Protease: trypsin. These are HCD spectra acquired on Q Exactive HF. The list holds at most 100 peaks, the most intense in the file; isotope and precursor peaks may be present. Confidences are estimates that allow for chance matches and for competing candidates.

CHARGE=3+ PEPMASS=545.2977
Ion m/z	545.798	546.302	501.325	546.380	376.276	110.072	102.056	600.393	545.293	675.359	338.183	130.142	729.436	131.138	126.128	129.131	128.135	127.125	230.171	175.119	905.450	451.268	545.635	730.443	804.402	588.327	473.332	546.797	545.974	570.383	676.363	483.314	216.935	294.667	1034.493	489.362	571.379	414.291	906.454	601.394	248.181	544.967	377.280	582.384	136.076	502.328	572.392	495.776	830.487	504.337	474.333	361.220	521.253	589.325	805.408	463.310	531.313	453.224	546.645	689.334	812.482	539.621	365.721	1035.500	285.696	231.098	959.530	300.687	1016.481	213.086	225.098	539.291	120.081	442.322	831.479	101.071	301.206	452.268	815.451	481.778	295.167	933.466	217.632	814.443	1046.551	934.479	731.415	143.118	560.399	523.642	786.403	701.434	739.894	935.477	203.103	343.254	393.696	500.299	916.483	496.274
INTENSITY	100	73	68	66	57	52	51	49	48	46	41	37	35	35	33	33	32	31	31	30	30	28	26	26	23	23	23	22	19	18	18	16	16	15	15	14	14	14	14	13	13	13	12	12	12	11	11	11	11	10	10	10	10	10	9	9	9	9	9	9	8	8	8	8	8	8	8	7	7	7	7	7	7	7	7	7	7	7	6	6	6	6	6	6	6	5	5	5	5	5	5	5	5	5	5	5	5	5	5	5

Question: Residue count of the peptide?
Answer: Residues: 12.

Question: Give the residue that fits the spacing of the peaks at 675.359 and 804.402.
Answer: The gap equals 129.043 and corresponds to glutamate (E), which has a residue mass of 129.043.

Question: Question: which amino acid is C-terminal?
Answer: R = arginine.

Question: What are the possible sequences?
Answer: (tmt)-ALSVETESHIYR (very strong, 99%)

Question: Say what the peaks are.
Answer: 501.325 b3, 110.072 immonium H, 102.056 immonium E, 600.393 b4, 675.359 y5, 338.183 y2, 130.142 reporter, 729.436 b5, 131.138 reporter, 126.128 reporter, 129.131 reporter, 128.135 reporter, 127.125 reporter, 230.171 whole tag, 175.119 y1, 905.450 y7, 451.268 y3, 730.443 b5 isotope, 804.402 y6, 588.327 y4, 473.332 a3, 676.363 y5 isotope, 483.314 b3-H2O, 294.667 y4²⁺, 1034.493 y8, 414.291 b2, 906.454 y7 isotope, 601.394 b4 isotope, 582.384 b4-H2O, 136.076 immonium Y, 502.328 b3 isotope, 830.487 b6, 474.333 a3 isotope, 589.325 y4 isotope, 805.408 y6 isotope, 453.224 y7²⁺, 539.621 p-NH3³⁺, 1035.500 y8 isotope, 231.098 ET internal, 959.530 b7, 1016.481 y8-H2O, 213.086 ET-H2O internal, 225.098 SH internal, 539.291 p-H2O³⁺, 301.206 b1, 452.268 y3 isotope, 295.167 y4²⁺ isotope, 1046.551 b8, 203.103 ET-CO internal, 393.696 y6-H2O²⁺